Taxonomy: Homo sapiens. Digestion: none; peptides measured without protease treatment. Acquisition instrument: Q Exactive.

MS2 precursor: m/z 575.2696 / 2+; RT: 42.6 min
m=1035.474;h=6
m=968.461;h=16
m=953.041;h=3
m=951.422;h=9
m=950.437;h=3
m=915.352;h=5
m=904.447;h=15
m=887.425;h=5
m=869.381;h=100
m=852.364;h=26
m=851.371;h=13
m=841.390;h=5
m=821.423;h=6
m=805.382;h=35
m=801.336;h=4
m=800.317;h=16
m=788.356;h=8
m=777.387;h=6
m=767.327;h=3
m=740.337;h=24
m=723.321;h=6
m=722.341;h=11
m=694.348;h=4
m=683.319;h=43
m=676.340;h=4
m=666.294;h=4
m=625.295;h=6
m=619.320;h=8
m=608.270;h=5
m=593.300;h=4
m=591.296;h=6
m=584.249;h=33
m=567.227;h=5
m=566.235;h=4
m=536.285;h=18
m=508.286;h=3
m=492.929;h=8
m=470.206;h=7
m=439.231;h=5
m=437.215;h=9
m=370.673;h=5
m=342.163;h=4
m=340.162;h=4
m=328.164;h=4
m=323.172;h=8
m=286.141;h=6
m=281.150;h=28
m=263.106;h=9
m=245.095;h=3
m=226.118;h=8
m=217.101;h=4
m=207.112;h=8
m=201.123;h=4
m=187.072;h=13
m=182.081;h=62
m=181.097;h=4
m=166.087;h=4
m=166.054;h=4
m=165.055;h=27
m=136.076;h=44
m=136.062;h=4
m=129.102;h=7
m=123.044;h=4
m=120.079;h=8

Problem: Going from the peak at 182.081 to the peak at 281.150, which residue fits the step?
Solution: Delta = 99.069; match: valine (V) (residue mass 99.068).

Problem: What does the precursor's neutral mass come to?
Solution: That works out to 1148.525 Da: (m/z − 1.00728) × 2.

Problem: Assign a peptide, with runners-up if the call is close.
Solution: M[Oxidation]PPQNVGEVY
Assignment confidence: very high

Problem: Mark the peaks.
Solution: b8 at 869.381, y1 at 182.081, imm(Y) at 136.076, b6 at 683.319, b8-CH4SO at 805.382, b5 at 584.249, y2 at 281.150, b7 at 740.337, int PPQNV at 536.285, b9-CH4SO at 904.447, b8-H2O at 851.371, int GE at 187.072, b9-NH3 at 951.422, int PPQN at 437.215, b6-CH4SO at 619.320, int PQ at 226.118, int PPQ at 323.172, b4 at 470.206, int VGE at 286.141, int PQNVGE at 625.295, y8-H2O at 887.425, a8 at 841.390, b5-NH3 at 567.227, int PQNV at 439.231, b6-NH3 at 666.294, b5-H2O at 566.235, int PPQNVG at 593.300, int PQN at 340.162, a2 at 217.101, b7-CH4SO at 676.340, b2-CH4SO at 181.097, b9-H2O at 950.437, b2 at 245.095

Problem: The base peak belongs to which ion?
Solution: m/z 869.381 is assigned as b8, that is, the first 8 residues (MPPQNVGE), charge 1+.